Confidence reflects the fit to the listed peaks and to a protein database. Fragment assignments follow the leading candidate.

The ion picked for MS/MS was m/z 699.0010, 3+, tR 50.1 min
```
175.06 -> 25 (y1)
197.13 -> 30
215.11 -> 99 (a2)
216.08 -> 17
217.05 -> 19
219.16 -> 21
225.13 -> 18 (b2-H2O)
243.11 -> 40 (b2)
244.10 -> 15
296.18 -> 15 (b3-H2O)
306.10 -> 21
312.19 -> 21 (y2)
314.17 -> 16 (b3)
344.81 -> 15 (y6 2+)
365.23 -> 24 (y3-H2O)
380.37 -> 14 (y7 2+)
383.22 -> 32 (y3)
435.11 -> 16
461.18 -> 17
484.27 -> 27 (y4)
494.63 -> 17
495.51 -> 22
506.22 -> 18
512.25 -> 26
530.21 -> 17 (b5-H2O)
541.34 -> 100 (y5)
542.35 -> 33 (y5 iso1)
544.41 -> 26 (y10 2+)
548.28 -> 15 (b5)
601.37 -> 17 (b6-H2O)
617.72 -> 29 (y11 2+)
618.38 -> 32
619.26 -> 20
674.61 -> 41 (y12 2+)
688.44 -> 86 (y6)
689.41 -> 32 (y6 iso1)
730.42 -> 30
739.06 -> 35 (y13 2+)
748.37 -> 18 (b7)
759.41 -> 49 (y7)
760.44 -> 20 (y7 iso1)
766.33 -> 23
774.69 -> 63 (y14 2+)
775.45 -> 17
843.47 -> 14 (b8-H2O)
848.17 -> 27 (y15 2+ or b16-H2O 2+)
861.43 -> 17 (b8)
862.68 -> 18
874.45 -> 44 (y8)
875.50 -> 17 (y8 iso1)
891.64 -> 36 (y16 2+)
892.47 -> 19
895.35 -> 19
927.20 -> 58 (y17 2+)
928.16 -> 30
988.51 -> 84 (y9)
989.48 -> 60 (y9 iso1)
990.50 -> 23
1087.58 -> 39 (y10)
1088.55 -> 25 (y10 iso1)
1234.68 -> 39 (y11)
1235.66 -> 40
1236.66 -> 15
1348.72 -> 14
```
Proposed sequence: ELASM[+15.9949]AEIFVNDAFGTAHR (prob. 99%)
Modifications: oxidation on M5
Molecular formula: C91H139N25O30S
Intensity explained: 72%
Bond coverage: 16 of 18
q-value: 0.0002
Observed mass: 2093.981 Da

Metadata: The sample: organism: Ruminiclostridium cellulolyticum + Desulfovibrio vulgaris + Methanospirillum hungatei + Methanosaeta concilii; strain: H10 + Hildenborough + JF-1 + GP6; material: cells (quad-culture cell pellet); medium: modified VM medium with 10 g/L cellulose. Enzyme used for proteolysis: trypsin. Instrument used: LTQ Orbitrap Elite. Fragmentation used: HCD. The fragment scans are low resolution (about ±0.5 m/z).